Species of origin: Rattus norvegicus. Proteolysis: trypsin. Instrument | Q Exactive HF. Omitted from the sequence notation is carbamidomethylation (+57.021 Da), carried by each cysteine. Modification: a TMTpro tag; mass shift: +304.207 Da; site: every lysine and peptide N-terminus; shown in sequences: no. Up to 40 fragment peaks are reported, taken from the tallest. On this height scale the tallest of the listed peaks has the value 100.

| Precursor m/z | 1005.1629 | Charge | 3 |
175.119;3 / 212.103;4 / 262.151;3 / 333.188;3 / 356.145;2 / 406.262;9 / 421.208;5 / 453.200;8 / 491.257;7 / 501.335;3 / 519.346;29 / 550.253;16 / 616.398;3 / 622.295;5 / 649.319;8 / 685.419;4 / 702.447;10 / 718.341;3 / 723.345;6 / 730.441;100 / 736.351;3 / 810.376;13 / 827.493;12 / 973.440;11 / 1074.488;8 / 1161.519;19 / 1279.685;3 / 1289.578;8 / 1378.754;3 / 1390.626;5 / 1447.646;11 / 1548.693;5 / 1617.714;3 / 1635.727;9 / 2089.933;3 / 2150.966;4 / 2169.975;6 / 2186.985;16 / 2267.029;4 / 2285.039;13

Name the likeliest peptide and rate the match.
TLPNPPPEEVSTGTQSTYSTMGTASR (very strong)

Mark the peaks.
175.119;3 [y1] / 212.103;4 [internal PN] / 262.151;3 [y2] / 333.188;3 [y3] / 356.145;2 [internal PEE] / 406.262;9 [b1] / 421.208;5 [internal PPPE] / 453.200;8 [internal PPEE] / 491.257;7 [y5] / 501.335;3 [b2-H2O] / 519.346;29 [b2] / 550.253;16 [internal PPPEE] / 616.398;3 [b3] / 622.295;5 [y6] / 649.319;8 [internal PPPEEV] / 685.419;4 [?] / 702.447;10 [a4] / 718.341;3 [?] / 723.345;6 [y7] / 730.441;100 [b4] / 736.351;3 [?] / 810.376;13 [y8] / 827.493;12 [b5] / 973.440;11 [y9] / 1074.488;8 [y10] / 1161.519;19 [y11] / 1279.685;3 [b9] / 1289.578;8 [y12] / 1378.754;3 [b10] / 1390.626;5 [y13] / 1447.646;11 [y14] / 1548.693;5 [y15] / 1617.714;3 [y16-H2O] / 1635.727;9 [y16] / 2089.933;3 [y20] / 2150.966;4 [?] / 2169.975;6 [y21-NH3] / 2186.985;16 [y21] / 2267.029;4 [y22-NH3] / 2285.039;13 [?]

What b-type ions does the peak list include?
b1, b2, b3, b4, b5, b9 and b10.

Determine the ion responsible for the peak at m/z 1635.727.
At m/z 1635.727: y16, corresponding to the last 16 residues (STGTQSTYSTMGTASR), charge 1+.

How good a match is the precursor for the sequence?
Calculated m/z: 1005.1630; error: -0.1 ppm.

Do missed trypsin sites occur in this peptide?
No missed cleavages.